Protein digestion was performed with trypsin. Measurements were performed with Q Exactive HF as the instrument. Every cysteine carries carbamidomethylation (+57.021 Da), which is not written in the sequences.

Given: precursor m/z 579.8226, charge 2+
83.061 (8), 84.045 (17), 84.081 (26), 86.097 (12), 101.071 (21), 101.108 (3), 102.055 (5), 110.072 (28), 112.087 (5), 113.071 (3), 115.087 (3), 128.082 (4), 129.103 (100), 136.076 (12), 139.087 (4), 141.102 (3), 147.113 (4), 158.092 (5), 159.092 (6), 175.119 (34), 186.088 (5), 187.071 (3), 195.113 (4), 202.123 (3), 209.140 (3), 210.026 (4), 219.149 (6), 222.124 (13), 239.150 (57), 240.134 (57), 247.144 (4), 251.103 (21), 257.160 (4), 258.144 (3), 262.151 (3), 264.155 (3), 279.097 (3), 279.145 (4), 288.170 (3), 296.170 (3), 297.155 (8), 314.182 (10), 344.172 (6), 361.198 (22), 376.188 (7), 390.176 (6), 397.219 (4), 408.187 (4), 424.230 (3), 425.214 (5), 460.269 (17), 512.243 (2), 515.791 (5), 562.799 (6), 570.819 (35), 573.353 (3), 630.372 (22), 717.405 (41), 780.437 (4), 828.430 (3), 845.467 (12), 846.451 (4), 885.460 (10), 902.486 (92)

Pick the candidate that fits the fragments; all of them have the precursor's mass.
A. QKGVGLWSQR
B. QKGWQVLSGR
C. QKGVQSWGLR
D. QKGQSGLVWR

Selected: D, QKGQSGLVWR. Match counts for b and y ions: 6 for A, 6 for B, 6 for C and 11 for D.

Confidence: 99%
Fragment annotation:
84.05 → imm. Q-NH3
84.08 → imm. K-NH3
86.10 → imm. L/I
101.07 → a1
101.11 → imm. K
112.09 → imm. R-NH3
158.09 → y1-NH3
159.09 → imm. W
175.12 → y1
186.09 → internal-GQ
239.15 → b2-H2O
240.13 → b2-NH3
257.16 → b2
258.14 → internal-SGL
296.17 → b3-H2O
297.16 → b3-NH3
314.18 → b3
344.17 → y2-NH3
361.20 → y2
424.23 → b4-H2O
425.21 → b4-NH3
460.27 → y3
512.24 → b5-NH3
515.79 → y9++
570.82 → precursor-H2O++
573.35 → y4
630.37 → y5
717.41 → y6
780.44 → b8-H2O
828.43 → y7-NH3
845.47 → y7
885.46 → y8-NH3
902.49 → y8